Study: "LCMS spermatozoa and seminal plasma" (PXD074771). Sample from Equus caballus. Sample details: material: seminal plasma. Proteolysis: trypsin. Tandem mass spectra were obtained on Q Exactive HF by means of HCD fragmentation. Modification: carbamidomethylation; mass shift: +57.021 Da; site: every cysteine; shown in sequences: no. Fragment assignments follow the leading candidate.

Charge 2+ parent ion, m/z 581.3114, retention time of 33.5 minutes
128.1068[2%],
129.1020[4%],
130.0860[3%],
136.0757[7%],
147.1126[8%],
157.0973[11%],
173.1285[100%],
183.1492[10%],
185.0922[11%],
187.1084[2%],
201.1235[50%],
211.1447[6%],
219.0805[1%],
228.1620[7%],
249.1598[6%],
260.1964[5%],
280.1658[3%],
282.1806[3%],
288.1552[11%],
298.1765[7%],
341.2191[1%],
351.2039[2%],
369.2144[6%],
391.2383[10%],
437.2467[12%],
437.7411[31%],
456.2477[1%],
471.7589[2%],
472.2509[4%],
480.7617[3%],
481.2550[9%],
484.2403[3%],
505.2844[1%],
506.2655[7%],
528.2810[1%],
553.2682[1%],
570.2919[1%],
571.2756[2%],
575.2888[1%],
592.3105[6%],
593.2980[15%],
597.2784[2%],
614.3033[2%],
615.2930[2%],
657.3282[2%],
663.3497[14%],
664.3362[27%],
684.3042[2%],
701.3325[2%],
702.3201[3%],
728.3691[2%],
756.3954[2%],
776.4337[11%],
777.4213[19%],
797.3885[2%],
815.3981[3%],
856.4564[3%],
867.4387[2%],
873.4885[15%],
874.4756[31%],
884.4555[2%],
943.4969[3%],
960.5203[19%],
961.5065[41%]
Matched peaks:
147.1126 y1
260.1964 y2
391.2383 y3
506.2655 y4
593.2980 y5
664.3362 y6
777.4213 y7
874.4756 y8
437.7411 y8 2+
961.5065 y9
481.2550 y9 2+
201.1235 b2
288.1552 b3
129.1020 y1-H2O
130.0860 y1-NH3
575.2888 y5-H2O
856.4564 y8-H2O
943.4969 y9-H2O
472.2509 y9-H2O 2+
173.1285 a2
157.0973 int. SP-CO
183.1492 int. PL-CO
185.0922 int. SP
187.1084 int. VS
211.1447 int. PL
280.1658 int. SPL-H2O
282.1806 int. PLA
298.1765 int. SPL
369.2144 int. SPLA
484.2403 int. PLASN[+0.9840]
Best hit: TVSPLASN[+0.9840]MLK, 0.98
Modifications: deamidation on N8; Chemical formula: C50H88N12O17S; Theoretical neutral mass: 1160.6111 Da; Mass error: -2.5 ppm; Intensity explained: 76%; Bond coverage: 9 of 10; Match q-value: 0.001; Observed mass: 1160.608 Da; Order taken from the database: T1-V2